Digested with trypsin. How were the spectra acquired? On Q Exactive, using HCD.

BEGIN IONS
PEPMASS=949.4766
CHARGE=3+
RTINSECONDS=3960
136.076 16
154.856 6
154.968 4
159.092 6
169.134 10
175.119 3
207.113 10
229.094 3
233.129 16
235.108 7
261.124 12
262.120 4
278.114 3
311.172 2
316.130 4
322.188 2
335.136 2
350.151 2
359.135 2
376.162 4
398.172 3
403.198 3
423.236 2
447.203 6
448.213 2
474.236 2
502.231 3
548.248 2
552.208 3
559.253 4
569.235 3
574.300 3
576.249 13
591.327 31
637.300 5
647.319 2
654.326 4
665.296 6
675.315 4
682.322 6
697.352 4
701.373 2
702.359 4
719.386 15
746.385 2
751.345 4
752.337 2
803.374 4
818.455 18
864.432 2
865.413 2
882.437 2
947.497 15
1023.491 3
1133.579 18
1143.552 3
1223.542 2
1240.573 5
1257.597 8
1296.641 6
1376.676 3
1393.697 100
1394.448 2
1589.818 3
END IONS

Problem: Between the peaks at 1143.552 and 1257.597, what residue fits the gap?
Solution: The gap amounts to 114.045; the matching residue is asparagine (N) at residue mass 114.043.

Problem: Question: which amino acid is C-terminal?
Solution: It is arginine (R).

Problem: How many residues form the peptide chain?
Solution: 24 residues in total.

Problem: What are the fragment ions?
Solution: {"136.076": "imm Y", "159.092": "imm W", "175.119": "y1", "207.113": "a2", "229.094": "int(NN)", "233.129": "int(PY-CO)", "235.108": "b2", "261.124": "int(PY)", "262.120": "int(FN)", "278.114": "int(YN)", "311.172": "int(NPV)", "316.130": "int(WE)", "322.188": "y2", "335.136": "int(YNG)", "350.151": "int(YW)", "376.162": "int(FNN)", "398.172": "b3", "423.236": "y3", "447.203": "int(PYW)", "552.208": "b5-NH3", "569.235": "b5", "574.300": "y5-NH3", "576.249": "int(PYWE)", "591.327": "y5", "654.326": "a6", "665.296": "b6-NH3", "675.315": "int(PYWEV)", "682.322": "b6", "697.352": "y11^2", "701.373": "y6-H2O", "702.359": "y6-NH3", "719.386": "y6", "751.345": "b7-H2O", "803.374": "int(PYWEVQ)", "818.455": "y7", "864.432": "b8-H2O", "865.413": "b8-NH3", "882.437": "b8", "947.497": "y8", "1133.579": "y9", "1143.552": "b10", "1240.573": "b11-NH3", "1257.597": "b11", "1296.641": "y10", "1376.676": "y11-NH3", "1393.697": "y11", "1589.818": "y13"}

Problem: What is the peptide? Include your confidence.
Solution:
1. AYYNGISLFNNPVPYWEVQPATFR, 99%

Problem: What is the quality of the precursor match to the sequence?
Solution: Since the calculated m/z is 949.4694, the error works out to +7.6 ppm.